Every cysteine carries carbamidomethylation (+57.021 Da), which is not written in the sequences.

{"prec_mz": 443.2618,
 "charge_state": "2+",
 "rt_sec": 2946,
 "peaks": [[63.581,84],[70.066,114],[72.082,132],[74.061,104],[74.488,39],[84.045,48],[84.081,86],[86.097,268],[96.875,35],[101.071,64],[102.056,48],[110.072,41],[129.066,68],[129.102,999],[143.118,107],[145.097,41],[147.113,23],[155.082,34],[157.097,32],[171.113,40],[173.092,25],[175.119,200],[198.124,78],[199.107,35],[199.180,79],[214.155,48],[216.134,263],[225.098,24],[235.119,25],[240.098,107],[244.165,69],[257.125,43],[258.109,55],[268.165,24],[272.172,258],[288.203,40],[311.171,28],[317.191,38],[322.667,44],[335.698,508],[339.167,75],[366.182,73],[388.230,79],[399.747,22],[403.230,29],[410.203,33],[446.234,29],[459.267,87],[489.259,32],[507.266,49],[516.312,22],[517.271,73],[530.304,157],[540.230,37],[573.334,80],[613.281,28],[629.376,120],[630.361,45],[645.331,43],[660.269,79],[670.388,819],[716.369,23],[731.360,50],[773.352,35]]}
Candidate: SKPGLVER 0.99
Mods: none
Elemental formula: C38H68N12O12
Intensity explained: 43%
Backbone bonds with an ion: 6 of 7
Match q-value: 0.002
Observed mass: 884.509 Da
Ion assignments:
  70.066 immonium P
  72.082 immonium V
  84.045 immonium E-H2O
  84.081 immonium K-NH3
  86.097 immonium L/I
  102.056 immonium E
  175.119 y1
  198.124 b2-H2O
  199.107 b2-NH3
  216.134 b2
  268.165 int(PGL)
  335.698 y6(2+)
  399.747 y7(2+)
  403.230 y3
  516.312 y4
  573.334 y5
  670.388 y6
Likely interfering peptide: AGQIASSPR [z=2] - b2 129.066, b3 257.125, y2 272.172, y4 446.234, y5 517.271, y6 630.361

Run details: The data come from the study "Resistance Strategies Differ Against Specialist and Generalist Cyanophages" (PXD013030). Sample conditions: organism: Synechococcus; treatment: cyanophage infection. Cleaved with trypsin. For these measurements the instrument was Q Exactive and fragmentation was done by HCD.